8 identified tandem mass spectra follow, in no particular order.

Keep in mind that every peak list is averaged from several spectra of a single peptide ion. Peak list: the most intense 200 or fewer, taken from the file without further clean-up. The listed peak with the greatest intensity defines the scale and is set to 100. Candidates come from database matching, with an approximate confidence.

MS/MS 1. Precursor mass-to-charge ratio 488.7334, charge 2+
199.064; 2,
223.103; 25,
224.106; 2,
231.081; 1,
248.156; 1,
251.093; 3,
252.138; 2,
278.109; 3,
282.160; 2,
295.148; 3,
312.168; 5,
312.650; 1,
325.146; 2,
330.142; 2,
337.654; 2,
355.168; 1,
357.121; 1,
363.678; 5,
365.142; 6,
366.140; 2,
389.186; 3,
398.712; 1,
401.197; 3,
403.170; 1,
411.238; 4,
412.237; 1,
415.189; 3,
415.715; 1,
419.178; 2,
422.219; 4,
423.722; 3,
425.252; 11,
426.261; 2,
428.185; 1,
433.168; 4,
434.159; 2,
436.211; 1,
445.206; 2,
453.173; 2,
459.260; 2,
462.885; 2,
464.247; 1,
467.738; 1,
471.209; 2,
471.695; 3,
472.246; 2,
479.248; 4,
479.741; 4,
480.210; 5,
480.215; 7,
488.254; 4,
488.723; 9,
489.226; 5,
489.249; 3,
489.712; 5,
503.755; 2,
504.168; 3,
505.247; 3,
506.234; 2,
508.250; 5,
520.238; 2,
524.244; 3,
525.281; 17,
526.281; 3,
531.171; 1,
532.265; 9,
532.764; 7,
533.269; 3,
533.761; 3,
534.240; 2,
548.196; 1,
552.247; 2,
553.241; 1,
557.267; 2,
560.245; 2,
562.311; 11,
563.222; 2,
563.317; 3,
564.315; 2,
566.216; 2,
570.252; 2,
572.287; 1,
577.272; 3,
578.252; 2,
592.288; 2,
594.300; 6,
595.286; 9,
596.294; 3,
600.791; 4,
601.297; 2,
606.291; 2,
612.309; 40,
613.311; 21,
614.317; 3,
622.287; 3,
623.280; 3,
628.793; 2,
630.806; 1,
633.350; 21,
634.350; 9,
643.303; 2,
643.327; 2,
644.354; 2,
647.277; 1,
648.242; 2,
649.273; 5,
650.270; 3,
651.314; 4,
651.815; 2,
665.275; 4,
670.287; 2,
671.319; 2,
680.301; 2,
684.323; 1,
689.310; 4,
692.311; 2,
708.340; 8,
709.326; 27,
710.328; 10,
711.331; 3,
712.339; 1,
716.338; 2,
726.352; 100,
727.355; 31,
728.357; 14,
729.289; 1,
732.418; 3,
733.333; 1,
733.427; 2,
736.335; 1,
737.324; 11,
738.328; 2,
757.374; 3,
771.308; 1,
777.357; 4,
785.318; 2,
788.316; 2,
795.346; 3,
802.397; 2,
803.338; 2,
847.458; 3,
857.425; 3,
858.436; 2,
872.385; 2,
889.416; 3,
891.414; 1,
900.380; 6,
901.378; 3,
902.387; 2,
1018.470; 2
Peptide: SYNSNVHR, 99%
Intensity explained: 57%; Order not shown by the fragments: H7-R8
Interpreted peaks: 223.103 (a2); 224.106 (a2 M+1); 251.093 (b2); 278.109 (int. YN); 295.148 (y2-17); 312.168 (y2); 355.168 (y6-17^2); 363.678 (y6^2); 365.142 (b3); 366.140 (b3 M+1); 411.238 (y3); 412.237 (y3 M+1); 415.189 (int. NSNV); 434.159 (b4-18); 436.211 (y7-18^2); 445.206 (y7^2); 480.215 (p-17^2); 488.723 (p^2); 489.226 (p^2 M+1); 508.250 (y4-17); 525.281 (y4); 526.281 (y4 M+1); 548.196 (b5-18); 566.216 (b5); 594.300 (y5-18); 595.286 (y5-17); 596.294 (y5-17 M+1); 612.309 (y5); 613.311 (y5 M+1); 614.317 (y5 M+2); 647.277 (b6-18); 648.242 (b6-17); 665.275 (b6); 708.340 (y6-18); 709.326 (y6-17); 710.328 (y6-17 M+1); 711.331 (y6-17 M+2); 712.339 (y6-17 M+3); 726.352 (y6); 727.355 (y6 M+1); 728.357 (y6 M+2); 785.318 (b7-17); 872.385 (y7-17); 889.416 (y7)

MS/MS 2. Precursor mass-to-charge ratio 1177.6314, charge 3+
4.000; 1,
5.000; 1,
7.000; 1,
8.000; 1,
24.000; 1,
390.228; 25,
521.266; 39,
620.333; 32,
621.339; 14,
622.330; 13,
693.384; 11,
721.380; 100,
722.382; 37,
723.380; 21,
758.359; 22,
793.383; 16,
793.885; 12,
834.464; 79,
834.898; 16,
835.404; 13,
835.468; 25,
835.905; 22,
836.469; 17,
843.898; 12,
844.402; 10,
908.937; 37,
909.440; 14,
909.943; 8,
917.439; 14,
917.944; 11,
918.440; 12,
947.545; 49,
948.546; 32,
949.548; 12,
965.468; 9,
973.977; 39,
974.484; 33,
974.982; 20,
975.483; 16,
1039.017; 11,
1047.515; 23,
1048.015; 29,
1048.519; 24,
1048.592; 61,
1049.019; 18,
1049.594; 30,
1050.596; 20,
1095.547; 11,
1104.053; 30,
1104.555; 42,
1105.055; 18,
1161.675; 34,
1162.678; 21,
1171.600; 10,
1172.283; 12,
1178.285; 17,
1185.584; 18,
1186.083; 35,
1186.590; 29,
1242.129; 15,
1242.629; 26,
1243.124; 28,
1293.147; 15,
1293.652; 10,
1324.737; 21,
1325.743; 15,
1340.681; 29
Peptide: SWSFYRAGIAEFVATFLFLYITILTVMGVSK, 90%
Intensity explained: 89%; Order not shown by the fragments: S1-A14, G28-K31
Interpreted peaks: 390.228 (y4); 521.266 (y5); 620.333 (y6); 621.339 (y6 M+1); 721.380 (y7); 722.382 (y7 M+1); 723.380 (y7 M+2); 793.383 (b14^2); 793.885 (b14^2 M+1); 834.464 (y8); 834.898 (b15-18^2); 835.404 (b15-18^2 M+1); 835.468 (y8 M+1); 835.905 (b15-18^2 M+2); 836.469 (y8 M+2); 843.898 (b15^2); 844.402 (b15^2 M+1); 917.439 (b16^2); 917.944 (b16^2 M+1); 918.440 (b16^2 M+2); 947.545 (y9); 948.546 (y9 M+1); 949.548 (y9 M+2); 965.468 (b17-17^2); 973.977 (b17^2); 974.484 (b17^2 M+1); 974.982 (b17^2 M+2); 975.483 (b17^2 M+3); 1047.515 (b18^2); 1048.015 (b18^2 M+1); 1048.519 (b18^2 M+2); 1048.592 (y10); 1049.019 (b18^2 M+3); 1049.594 (y10 M+1); 1050.596 (y10 M+2); 1095.547 (b19-17^2); 1104.053 (b19^2); 1104.555 (b19^2 M+1); 1105.055 (b19^2 M+2); 1161.675 (y11); 1162.678 (y11 M+1); 1171.600 (p-18^3); 1185.584 (b20^2); 1186.083 (b20^2 M+1); 1186.590 (b20^2 M+2); 1242.129 (b21^2); 1242.629 (b21^2 M+1); 1243.124 (b21^2 M+2); 1324.737 (y12); 1325.743 (y12 M+1); 1340.681 (b23-17^2)

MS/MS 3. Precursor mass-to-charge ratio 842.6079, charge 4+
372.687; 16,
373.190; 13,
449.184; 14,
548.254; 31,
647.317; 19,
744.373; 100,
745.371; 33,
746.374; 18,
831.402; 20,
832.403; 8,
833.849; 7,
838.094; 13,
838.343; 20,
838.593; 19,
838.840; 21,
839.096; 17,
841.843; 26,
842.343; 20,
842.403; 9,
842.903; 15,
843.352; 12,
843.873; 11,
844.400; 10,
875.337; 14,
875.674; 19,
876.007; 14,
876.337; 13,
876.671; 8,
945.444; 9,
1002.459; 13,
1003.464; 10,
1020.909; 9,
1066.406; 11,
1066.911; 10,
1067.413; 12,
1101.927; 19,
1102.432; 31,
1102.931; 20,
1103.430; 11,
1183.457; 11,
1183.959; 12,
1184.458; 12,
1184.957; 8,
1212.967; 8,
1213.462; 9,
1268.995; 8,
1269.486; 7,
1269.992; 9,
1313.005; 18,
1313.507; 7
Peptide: SGC[+57.0215]QWHGELSAC[+57.0215]TTHGTTC[+57.0215]AYGNSPVVC[+57.0215]NR, 90%
Intensity explained: 79%; Order not shown by the fragments: S1-C19, C28-R30
Interpreted peaks: 372.687 (y6^2); 373.190 (y6^2 M+1); 449.184 (y3); 548.254 (y4); 647.317 (y5); 744.373 (y6); 745.371 (y6 M+1); 746.374 (y6 M+2); 831.402 (y7); 832.403 (y7 M+1); 838.094 (p-18^4); 838.343 (p-17^4); 838.593 (p-17^4 M+1); 838.840 (p-17^4 M+2); 839.096 (p-17^4 M+3); 875.337 (b24^3); 875.674 (b24^3 M+1); 876.007 (b24^3 M+2); 876.337 (b24^3 M+3); 945.444 (y8); 1002.459 (y9); 1003.464 (y9 M+1); 1066.406 (b19^2); 1066.911 (b19^2 M+1); 1067.413 (b19^2 M+2); 1101.927 (b20^2); 1102.432 (b20^2 M+1); 1102.931 (b20^2 M+2); 1103.430 (b20^2 M+3); 1183.457 (b21^2); 1183.959 (b21^2 M+1); 1184.458 (b21^2 M+2); 1184.957 (b21^2 M+3); 1268.995 (b23^2); 1269.486 (b23^2 M+1); 1269.992 (b23^2 M+2)

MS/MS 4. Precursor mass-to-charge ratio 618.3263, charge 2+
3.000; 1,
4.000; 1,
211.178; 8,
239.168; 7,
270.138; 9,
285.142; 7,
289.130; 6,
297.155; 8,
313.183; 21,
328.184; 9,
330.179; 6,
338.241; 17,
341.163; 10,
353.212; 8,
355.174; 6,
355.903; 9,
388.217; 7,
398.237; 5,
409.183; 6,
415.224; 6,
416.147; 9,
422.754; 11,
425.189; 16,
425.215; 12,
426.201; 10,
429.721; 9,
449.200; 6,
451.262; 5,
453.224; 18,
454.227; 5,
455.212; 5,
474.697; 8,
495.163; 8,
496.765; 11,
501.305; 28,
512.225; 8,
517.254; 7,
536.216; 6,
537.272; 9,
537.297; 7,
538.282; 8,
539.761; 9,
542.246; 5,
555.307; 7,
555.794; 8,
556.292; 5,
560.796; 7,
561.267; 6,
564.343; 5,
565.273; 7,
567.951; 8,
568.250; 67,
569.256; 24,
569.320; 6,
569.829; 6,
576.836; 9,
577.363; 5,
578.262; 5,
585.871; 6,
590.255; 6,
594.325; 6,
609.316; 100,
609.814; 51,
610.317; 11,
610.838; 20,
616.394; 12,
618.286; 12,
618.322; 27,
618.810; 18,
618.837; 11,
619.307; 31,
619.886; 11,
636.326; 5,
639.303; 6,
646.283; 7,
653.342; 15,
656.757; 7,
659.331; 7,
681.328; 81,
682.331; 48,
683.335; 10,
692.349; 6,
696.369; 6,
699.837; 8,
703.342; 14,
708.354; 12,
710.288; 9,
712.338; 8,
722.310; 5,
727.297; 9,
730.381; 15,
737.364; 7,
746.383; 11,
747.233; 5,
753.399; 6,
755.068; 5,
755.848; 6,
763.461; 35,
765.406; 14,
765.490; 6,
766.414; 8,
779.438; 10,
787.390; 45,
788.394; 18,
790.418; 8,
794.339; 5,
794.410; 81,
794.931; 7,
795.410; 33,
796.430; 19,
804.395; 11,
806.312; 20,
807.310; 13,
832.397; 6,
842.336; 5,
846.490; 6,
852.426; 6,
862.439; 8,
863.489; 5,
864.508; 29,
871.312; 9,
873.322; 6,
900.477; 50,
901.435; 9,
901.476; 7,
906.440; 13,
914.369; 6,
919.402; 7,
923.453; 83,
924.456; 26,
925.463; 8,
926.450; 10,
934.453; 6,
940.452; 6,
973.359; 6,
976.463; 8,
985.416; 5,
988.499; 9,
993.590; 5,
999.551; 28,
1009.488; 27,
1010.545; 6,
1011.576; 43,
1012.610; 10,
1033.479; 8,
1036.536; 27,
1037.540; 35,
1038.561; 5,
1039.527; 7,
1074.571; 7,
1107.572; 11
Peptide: QALELIDFMR, 99%
Intensity explained: 39%; Order not shown by the fragments: F8-R10
Interpreted peaks: 289.130 (y2-17); 313.183 (b3); 453.224 (y3); 454.227 (y3 M+1); 537.297 (b5-18); 538.282 (b5-17); 555.307 (b5); 568.250 (y4); 569.256 (y4 M+1); 609.316 (p-18^2); 609.814 (p-18^2 M+1); 610.317 (p-18^2 M+2); 618.322 (p^2); 681.328 (y5); 682.331 (y5 M+1); 683.335 (y5 M+2); 765.406 (b7-18); 766.414 (b7-18 M+1); 794.410 (y6); 795.410 (y6 M+1); 923.453 (y7); 924.456 (y7 M+1); 925.463 (y7 M+2); 1036.536 (y8); 1037.540 (y8 M+1); 1107.572 (y9)

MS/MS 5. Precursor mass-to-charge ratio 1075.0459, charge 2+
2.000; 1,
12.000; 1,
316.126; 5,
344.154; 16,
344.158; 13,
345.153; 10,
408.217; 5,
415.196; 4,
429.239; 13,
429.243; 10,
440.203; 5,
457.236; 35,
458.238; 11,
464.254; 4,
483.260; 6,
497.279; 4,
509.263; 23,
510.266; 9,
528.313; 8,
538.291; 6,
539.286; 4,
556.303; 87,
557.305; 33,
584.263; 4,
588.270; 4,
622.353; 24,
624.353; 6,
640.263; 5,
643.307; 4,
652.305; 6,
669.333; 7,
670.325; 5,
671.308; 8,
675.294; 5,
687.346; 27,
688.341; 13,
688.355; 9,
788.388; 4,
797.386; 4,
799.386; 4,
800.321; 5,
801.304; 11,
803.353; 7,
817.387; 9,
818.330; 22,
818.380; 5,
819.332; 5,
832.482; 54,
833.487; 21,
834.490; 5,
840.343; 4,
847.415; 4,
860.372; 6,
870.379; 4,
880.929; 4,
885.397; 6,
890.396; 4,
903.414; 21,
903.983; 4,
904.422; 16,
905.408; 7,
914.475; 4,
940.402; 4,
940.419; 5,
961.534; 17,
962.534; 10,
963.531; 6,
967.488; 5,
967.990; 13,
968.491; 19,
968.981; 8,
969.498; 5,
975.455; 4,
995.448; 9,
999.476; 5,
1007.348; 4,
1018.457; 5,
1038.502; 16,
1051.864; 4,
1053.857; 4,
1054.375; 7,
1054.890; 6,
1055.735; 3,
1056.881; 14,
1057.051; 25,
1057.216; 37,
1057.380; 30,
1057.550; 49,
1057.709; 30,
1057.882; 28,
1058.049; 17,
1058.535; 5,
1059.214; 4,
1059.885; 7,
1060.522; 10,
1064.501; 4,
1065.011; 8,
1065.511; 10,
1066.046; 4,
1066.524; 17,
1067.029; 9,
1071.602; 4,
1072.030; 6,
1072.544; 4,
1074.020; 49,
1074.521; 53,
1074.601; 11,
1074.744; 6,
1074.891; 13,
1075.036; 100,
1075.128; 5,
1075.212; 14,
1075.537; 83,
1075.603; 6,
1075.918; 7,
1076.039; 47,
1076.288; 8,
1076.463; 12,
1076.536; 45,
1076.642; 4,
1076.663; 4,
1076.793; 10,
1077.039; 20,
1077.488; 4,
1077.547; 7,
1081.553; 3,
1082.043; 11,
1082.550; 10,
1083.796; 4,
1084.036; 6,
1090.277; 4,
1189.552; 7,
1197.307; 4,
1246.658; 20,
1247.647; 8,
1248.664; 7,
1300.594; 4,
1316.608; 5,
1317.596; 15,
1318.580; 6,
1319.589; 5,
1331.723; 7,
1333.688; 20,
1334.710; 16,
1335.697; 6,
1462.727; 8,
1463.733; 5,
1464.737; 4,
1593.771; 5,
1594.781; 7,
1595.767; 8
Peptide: SQQLVMESN[+0.9840]GLEPLLTNFK, 99%
Intensity explained: 51%; Order not shown by the fragments: S1-Q2, G10-L11, P13-L14, N17-K19
Interpreted peaks: 344.158 (b3); 408.217 (y3); 429.243 (a4); 440.203 (b4-17); 457.236 (b4); 458.238 (b4 M+1); 509.263 (y4); 510.266 (y4 M+1); 528.313 (a5); 538.291 (b5-18); 539.286 (b5-17); 556.303 (b5); 557.305 (b5 M+1); 622.353 (y5); 669.333 (b6-18); 670.325 (b6-17); 687.346 (b6); 688.341 (b6 M+1); 688.355 (b6 M+1); 788.388 (y14-18^2); 797.386 (y14^2); 832.482 (y7); 833.487 (y7 M+1); 834.490 (y7 M+2); 885.397 (b8-18); 903.414 (b8); 904.422 (b8 M+1); 961.534 (y8); 962.534 (y8 M+1); 963.531 (y8 M+2); 967.488 (y17^2); 1018.457 (b9); 1066.046 (p-18^2); 1066.524 (p-17^2); 1067.029 (p-17^2 M+1); 1075.036 (p^2); 1075.537 (p^2 M+1); 1076.039 (p^2 M+2); 1076.536 (p^2 M+3); 1246.658 (y11); 1247.647 (y11 M+1); 1248.664 (y11 M+2); 1317.596 (b12); 1318.580 (b12 M+1); 1319.589 (b12 M+2); 1333.688 (y12); 1334.710 (y12 M+1); 1335.697 (y12 M+2); 1462.727 (y13); 1463.733 (y13 M+1); 1464.737 (y13 M+2); 1593.771 (y14); 1594.781 (y14 M+1); 1595.767 (y14 M+2)

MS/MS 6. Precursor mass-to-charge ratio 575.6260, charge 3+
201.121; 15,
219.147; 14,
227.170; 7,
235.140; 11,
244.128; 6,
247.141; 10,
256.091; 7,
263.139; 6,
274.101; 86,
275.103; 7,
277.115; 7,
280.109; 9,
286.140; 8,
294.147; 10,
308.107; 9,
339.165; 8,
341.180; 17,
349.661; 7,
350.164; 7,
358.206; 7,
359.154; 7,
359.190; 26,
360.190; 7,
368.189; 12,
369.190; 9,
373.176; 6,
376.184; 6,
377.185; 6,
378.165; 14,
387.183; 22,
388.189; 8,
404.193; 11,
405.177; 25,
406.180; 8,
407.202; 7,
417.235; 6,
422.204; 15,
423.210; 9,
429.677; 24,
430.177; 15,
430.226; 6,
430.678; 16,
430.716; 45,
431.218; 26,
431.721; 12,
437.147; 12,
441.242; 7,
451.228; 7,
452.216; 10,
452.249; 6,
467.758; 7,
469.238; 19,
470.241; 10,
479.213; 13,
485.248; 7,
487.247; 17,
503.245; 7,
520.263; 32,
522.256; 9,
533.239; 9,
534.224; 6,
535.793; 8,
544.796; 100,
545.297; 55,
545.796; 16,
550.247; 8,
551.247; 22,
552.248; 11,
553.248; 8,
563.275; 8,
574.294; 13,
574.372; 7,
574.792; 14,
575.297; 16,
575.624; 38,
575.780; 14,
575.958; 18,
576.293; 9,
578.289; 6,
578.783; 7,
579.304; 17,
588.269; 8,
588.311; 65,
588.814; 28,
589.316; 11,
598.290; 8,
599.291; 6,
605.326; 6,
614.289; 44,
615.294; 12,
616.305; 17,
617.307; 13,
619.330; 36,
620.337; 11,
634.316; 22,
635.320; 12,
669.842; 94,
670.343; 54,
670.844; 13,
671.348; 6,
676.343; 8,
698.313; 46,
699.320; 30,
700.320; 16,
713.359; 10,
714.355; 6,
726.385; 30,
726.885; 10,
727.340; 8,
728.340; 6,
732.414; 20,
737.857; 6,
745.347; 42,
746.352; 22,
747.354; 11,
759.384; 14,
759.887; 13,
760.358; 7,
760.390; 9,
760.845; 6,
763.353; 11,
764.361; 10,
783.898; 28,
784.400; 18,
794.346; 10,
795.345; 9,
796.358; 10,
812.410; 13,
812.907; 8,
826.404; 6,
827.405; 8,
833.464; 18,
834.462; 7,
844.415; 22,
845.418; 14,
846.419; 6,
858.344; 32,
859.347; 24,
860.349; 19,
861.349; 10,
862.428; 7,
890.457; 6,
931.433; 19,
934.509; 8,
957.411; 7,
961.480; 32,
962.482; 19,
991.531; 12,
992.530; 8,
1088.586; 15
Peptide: TGDIYSPGTTLVGC[+57.0215]KR, 99%
Intensity explained: 44%; Order not shown by the fragments: G13-R16
Interpreted peaks: 256.091 (b3-18); 274.101 (b3); 275.103 (b3 M+1); 286.140 (int. GDI); 359.190 (a4); 360.190 (a4 M+1); 387.183 (b4); 388.189 (b4 M+1); 405.177 (int. YSPG); 406.180 (int. YSPG M+1); 417.235 (y7^2); 467.758 (y8^2); 479.213 (int. DIYS); 520.263 (y4); 522.256 (a5); 535.793 (y10-18^2); 544.796 (y10^2); 545.297 (y10^2 M+1); 545.796 (y10^2 M+2); 550.247 (b5); 575.624 (p^3); 575.958 (p^3 M+1); 576.293 (p^3 M+2); 579.304 (y11-18^2); 588.311 (y11^2); 588.814 (y11^2 M+1); 589.316 (y11^2 M+2); 619.330 (y5); 620.337 (y5 M+1); 669.842 (y12^2); 670.343 (y12^2 M+1); 670.844 (y12^2 M+2); 671.348 (y12^2 M+3); 726.385 (y13^2); 726.885 (y13^2 M+1); 732.414 (y6); 783.898 (y14^2); 784.400 (y14^2 M+1); 812.410 (y15^2); 812.907 (y15^2 M+1); 833.464 (y7); 834.462 (y7 M+1); 934.509 (y8); 991.531 (y9); 992.530 (y9 M+1); 1088.586 (y10)

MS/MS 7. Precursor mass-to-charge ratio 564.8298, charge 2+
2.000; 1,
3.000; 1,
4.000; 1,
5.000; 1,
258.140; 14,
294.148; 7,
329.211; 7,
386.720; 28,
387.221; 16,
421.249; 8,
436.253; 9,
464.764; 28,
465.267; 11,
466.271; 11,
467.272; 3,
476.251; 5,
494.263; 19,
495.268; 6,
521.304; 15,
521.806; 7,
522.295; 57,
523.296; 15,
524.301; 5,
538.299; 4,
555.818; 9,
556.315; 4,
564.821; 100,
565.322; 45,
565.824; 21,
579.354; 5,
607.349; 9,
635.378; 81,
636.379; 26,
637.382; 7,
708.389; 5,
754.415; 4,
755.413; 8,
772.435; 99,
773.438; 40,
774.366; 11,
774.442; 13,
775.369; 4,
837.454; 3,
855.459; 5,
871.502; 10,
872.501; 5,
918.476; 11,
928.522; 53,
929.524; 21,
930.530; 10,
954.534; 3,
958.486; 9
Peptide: SLGVHITFVR, 99%
Intensity explained: 94%; Order not shown by the fragments: none
Interpreted peaks: 258.140 (b3); 294.148 (int. GVH); 386.720 (y6^2); 387.221 (y6^2 M+1); 421.249 (y3); 436.253 (y7^2); 464.764 (y8^2); 465.267 (y8^2 M+1); 466.271 (a5); 467.272 (a5 M+1); 476.251 (b5-18); 494.263 (b5); 495.268 (b5 M+1); 521.304 (y9^2); 521.806 (y9^2 M+1); 522.295 (y4); 523.296 (y4 M+1); 524.301 (y4 M+2); 555.818 (p-18^2); 556.315 (p-18^2 M+1); 564.821 (p^2); 565.322 (p^2 M+1); 565.824 (p^2 M+2); 579.354 (a6); 607.349 (b6); 635.378 (y5); 636.379 (y5 M+1); 637.382 (y5 M+2); 708.389 (b7); 755.413 (y6-17); 772.435 (y6); 773.438 (y6 M+1); 774.442 (y6 M+2); 837.454 (b8-18); 855.459 (b8); 871.502 (y7); 872.501 (y7 M+1); 928.522 (y8); 929.524 (y8 M+1); 930.530 (y8 M+2); 954.534 (b9)

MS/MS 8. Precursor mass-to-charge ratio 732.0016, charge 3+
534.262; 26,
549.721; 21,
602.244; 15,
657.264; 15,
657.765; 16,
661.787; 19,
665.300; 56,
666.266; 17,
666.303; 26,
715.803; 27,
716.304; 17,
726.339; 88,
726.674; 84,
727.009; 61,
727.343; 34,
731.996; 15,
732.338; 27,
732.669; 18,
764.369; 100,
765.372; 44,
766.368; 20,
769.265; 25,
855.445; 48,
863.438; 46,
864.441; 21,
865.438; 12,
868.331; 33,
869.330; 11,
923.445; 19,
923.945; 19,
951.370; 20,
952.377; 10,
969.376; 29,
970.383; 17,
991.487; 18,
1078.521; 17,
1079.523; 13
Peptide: SHDEQGDVTFSQVVMEVMR, 99%
Intensity explained: 66%; Order not shown by the fragments: S1-D7, E16-R19
Interpreted peaks: 534.262 (y4); 549.721 (b10-18^2); 602.244 (b11^2); 657.264 (b12-18^2); 657.765 (b12-18^2 M+1); 665.300 (y5); 666.266 (b12^2); 666.303 (y5 M+1); 715.803 (b13^2); 716.304 (b13^2 M+1); 731.996 (p^3); 732.338 (p^3 M+1); 732.669 (p^3 M+2); 764.369 (y6); 765.372 (y6 M+1); 766.368 (y6 M+2); 769.265 (b7); 863.438 (y7); 864.441 (y7 M+1); 865.438 (y7 M+2); 868.331 (b8); 869.330 (b8 M+1); 951.370 (b9-18); 952.377 (b9-18 M+1); 969.376 (b9); 970.383 (b9 M+1); 991.487 (y8); 1078.521 (y9); 1079.523 (y9 M+1)

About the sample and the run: The sample is from Zea mays. Peptides were fragmented with CID.